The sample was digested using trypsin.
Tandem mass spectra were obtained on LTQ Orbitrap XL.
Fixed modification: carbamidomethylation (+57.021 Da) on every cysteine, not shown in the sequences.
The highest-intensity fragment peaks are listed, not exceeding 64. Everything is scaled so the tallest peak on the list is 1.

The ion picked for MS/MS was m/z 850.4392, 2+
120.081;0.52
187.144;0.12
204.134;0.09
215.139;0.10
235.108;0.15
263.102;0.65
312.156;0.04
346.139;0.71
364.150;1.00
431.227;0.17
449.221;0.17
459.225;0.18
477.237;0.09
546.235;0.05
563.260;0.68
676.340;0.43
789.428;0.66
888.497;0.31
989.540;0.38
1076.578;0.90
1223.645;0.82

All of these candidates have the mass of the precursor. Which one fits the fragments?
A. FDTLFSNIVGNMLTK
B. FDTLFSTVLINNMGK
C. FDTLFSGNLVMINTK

Option B, FDTLFSTVLINNMGK. Counting the matched b and y ions gives 6 for A, 12 for B and 6 for C.

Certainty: secure
Assigned peaks: 120.08: imm. F, 187.14: internal TL-CO, 204.13: y2, 215.14: internal TL, 235.11: a2, 263.10: b2, 346.14: b3-H2O, 364.15: b3, 449.22: y4, 459.23: b4-H2O, 477.24: b4, 546.24: y5-NH3, 563.26: y5, 676.34: y6, 789.43: y7, 888.50: y8, 989.54: y9, 1076.58: y10, 1223.65: y11